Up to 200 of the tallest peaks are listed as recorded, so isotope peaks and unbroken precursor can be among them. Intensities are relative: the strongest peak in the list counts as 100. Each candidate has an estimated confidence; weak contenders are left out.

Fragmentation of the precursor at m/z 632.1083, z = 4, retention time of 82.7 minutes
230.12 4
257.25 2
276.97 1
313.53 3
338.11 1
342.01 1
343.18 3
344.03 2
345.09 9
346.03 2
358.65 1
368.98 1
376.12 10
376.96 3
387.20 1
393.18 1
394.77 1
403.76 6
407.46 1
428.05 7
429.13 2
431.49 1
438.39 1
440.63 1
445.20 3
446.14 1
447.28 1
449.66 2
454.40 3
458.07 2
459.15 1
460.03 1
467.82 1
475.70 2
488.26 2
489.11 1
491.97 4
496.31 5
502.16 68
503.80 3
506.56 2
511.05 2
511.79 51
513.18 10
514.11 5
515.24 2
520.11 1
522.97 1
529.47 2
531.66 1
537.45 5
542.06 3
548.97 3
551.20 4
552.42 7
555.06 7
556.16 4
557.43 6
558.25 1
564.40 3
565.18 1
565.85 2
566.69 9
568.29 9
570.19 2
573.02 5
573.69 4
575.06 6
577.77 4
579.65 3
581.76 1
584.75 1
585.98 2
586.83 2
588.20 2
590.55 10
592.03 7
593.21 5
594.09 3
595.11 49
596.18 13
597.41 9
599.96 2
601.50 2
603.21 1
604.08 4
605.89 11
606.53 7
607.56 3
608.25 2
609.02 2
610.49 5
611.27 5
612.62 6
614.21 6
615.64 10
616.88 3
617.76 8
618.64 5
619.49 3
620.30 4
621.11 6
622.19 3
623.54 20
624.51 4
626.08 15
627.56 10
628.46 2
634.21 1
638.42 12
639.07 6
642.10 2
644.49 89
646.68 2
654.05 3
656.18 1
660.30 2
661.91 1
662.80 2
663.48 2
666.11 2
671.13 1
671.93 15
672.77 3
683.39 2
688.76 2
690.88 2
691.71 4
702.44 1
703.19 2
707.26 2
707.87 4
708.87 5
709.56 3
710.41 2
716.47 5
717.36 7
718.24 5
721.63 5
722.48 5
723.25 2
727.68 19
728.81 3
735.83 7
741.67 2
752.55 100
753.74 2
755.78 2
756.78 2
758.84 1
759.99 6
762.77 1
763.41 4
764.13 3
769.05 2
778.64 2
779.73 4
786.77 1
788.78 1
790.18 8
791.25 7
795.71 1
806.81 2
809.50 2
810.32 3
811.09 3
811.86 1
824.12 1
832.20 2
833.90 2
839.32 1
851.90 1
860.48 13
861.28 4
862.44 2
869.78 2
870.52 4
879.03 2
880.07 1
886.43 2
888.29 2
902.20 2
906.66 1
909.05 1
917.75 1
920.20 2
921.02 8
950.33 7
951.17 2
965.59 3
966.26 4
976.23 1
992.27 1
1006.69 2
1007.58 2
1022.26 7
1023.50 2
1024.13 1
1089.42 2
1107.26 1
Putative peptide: (tmt)-DLHPNTDPFK(tmt)FEIHK(tmt)
Probability: 99%
Lower-ranked matches: -
Mods: a TMT 6/10/11-plex tag on the N-terminus, a TMT 6/10/11-plex tag on K10 and a TMT 6/10/11-plex tag on K15
Calculated monoisotopic mass: 2524.4047 Da
Precursor mass error: -0.2 ppm
Bond coverage: 6 of 14
Taxon: Mus musculus
Order not shown by the fragments: L2-H3, P4-N5, T6-D7, P8-I13
Fragment ions:
  376.12 y_1
  513.18 y_2
  752.55 y_8^2+
  502.16 y_8^3+
  860.48 y_10^2+
  644.49 y_12^3+
  727.68 y_14^3+
  345.09 b_1
  595.11 b_3
  511.79 b_7^2+
  671.93 b_13^3+
  627.56 parent-H2O^4+
  376.96 y_1 M+1
  596.18 b_3 M+1

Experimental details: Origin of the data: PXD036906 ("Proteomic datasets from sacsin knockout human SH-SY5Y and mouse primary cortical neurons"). Sample origin: Mus musculus. For digestion, trypsin was used. The peptide ions were fragmented by CID. Fragments were measured at unit resolution, so match them within 0.5 m/z.